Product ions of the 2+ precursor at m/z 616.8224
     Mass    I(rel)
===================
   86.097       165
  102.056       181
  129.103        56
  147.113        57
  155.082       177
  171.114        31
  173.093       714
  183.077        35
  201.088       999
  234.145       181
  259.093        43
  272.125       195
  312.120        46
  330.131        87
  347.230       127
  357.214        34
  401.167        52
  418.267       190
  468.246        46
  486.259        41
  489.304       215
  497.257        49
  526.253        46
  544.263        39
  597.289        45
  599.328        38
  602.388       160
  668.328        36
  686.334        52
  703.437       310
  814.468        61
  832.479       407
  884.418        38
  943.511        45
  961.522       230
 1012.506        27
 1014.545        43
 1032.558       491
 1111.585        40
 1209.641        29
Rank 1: AEAEETLAALSK
P(correct): 0.99
Chemical formula: C52H89N13O21
Precursor error: +0.5 ppm
Neutral mass: 1231.630 Da
Matched peaks: y1 (147.11) | y2 (234.15) | y3 (347.23) | y4 (418.27) | y5 (489.30) | y6 (602.39) | y7 (703.44) | y8 (832.48) | y9 (961.52) | y10 (1032.56) | b2 (201.09) | b3 (272.13) | b4 (401.17) | y1-H2O (129.10) | y8-H2O (814.47) | y9-H2O (943.51) | y10-H2O (1014.55) | b2-H2O (183.08) | a2 (173.09) | int EE (259.09) | int EAE-H2O (312.12) | int EAE (330.13) | int TLAA (357.21) | imm L/I (86.10) | imm E (102.06)

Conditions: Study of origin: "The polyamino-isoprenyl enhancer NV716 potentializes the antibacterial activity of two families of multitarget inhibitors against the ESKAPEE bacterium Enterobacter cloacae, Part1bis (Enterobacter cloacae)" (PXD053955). In terms of species, the sample is from Enterobacter cloacae. Conditions of this sample: strain: ATCC 23355; material: cell lysate; extract: streptavidin enrichment of click-labelled proteins. The proteins were cleaved with trypsin. Spectra were acquired on Q Exactive Plus. Note that fragments of known charge are reported as if singly charged.